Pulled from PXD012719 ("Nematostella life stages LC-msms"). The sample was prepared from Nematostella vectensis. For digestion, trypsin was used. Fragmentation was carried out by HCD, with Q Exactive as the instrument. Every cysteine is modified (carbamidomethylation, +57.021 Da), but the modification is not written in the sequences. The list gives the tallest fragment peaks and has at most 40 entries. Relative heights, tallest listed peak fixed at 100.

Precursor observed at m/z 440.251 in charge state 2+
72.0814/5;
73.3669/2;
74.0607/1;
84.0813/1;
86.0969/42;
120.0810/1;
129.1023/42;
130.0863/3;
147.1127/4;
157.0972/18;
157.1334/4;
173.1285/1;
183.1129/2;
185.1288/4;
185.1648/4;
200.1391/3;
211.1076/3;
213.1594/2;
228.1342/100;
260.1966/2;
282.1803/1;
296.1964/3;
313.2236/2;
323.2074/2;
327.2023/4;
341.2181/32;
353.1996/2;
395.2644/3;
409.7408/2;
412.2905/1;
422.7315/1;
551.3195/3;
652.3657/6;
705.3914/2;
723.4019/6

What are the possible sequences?
[+43.0058]-IATGSFLK - 85%

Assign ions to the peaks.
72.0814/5 [unknown];
73.3669/2 [unknown];
74.0607/1 [immonium T];
84.0813/1 [immonium K-NH3];
86.0969/42 [immonium L/I];
120.0810/1 [immonium F];
129.1023/42 [a1+];
130.0863/3 [y1-NH3+];
147.1127/4 [y1+];
157.0972/18 [b1+];
157.1334/4 [unknown];
173.1285/1 [unknown];
183.1129/2 [unknown];
185.1288/4 [unknown];
185.1648/4 [unknown];
200.1391/3 [a2+];
211.1076/3 [unknown];
213.1594/2 [unknown];
228.1342/100 [b2+];
260.1966/2 [y2+];
282.1803/1 [unknown];
296.1964/3 [unknown];
313.2236/2 [unknown];
323.2074/2 [unknown];
327.2023/4 [unknown];
341.2181/32 [unknown];
353.1996/2 [y7-H2O++];
395.2644/3 [unknown];
409.7408/2 [unknown];
412.2905/1 [unknown];
422.7315/1 [unknown];
551.3195/3 [y5+];
652.3657/6 [y6+];
705.3914/2 [y7-H2O+];
723.4019/6 [y7+]

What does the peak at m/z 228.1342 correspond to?
The identity of the m/z 228.1342 peak is b2+: the first 2 residues (IA), charge 1+.

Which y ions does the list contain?
y1, y2, y5, y6 and y7.

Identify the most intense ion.
m/z 228.1342 is b2+: the first 2 residues (IA), charge 1+.